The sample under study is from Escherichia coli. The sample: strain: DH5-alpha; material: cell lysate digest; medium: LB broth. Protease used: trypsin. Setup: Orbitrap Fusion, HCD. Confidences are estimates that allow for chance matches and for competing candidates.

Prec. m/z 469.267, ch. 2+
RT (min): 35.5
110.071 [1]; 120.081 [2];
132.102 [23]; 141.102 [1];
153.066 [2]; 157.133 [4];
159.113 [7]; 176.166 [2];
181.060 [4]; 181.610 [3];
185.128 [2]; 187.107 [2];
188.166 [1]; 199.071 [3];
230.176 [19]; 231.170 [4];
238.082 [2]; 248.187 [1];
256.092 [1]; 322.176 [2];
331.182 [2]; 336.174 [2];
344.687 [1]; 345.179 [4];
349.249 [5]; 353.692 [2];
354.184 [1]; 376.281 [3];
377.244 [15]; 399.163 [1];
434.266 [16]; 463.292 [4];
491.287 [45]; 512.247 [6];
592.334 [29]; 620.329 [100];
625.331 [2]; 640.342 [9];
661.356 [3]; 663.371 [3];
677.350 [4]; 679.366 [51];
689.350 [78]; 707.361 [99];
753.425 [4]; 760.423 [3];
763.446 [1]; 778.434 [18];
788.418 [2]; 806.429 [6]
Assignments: imm F 120.081, y1+ 132.102, SV-CO internal 159.113, SV internal 187.107, y2+ 231.170, a1+ 349.249, b1+ 377.244, b2+ 434.266, a3+ 463.292, b3+ 491.287, a4+ 592.334, b4+ 620.329, a5+ 679.366, b5-H2O+ 689.350, b5+ 707.361, a6+ 778.434, b6-H2O+ 788.418, b6+ 806.429
Call: [+229.1629]-FGGESVL
P(correct): 0.99
Modified residues: a TMT 6/10/11-plex tag on the N-terminus | Chemical formula: C40[13C]4H69N8[15N]O13 | Share of listed intensity explained: 84% | Observed mass: 936.519 Da | Cleavage: one end was not made by the enzyme | Residues whose order the peaks leave open: none